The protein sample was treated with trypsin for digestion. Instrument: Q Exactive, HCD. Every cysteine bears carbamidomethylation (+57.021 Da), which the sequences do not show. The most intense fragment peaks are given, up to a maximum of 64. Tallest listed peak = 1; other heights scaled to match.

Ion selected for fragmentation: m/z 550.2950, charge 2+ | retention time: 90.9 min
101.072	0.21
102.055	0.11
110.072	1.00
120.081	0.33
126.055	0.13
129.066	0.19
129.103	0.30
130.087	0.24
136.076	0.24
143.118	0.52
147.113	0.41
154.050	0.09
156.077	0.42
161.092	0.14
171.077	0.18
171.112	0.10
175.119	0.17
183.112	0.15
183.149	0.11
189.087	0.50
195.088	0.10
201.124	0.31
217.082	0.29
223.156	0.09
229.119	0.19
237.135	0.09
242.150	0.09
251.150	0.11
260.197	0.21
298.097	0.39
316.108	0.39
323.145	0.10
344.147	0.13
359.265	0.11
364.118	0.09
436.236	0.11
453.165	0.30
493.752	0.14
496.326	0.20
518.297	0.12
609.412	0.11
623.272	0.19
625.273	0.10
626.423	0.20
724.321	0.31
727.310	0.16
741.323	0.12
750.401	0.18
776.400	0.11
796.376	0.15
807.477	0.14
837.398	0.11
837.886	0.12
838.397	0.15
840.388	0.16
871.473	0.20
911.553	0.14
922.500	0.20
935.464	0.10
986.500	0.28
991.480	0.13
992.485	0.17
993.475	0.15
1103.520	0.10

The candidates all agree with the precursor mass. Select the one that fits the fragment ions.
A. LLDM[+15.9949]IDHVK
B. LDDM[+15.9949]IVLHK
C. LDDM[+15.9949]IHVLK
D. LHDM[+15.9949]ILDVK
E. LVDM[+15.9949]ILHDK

Choice C (LDDM[+15.9949]IHVLK).

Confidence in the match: very high
Ions assigned: 110.072 is immonium H | 129.103 is y1-H2O | 130.087 is y1-NH3 | 147.113 is y1 | 201.124 is a2 | 229.119 is b2 | 260.197 is y2 | 344.147 is b3 | 359.265 is y3 | 436.236 is y7(2+) | 493.752 is y8(2+) | 496.326 is y4 | 518.297 is parent-CH4SO(2+) | 609.412 is y5 | 741.323 is b6 | 776.400 is b7-CH4SO | 807.477 is y7-CH4SO | 840.388 is b7 | 871.473 is y7 | 922.500 is y8-CH4SO | 935.464 is b8-H2O | 986.500 is y8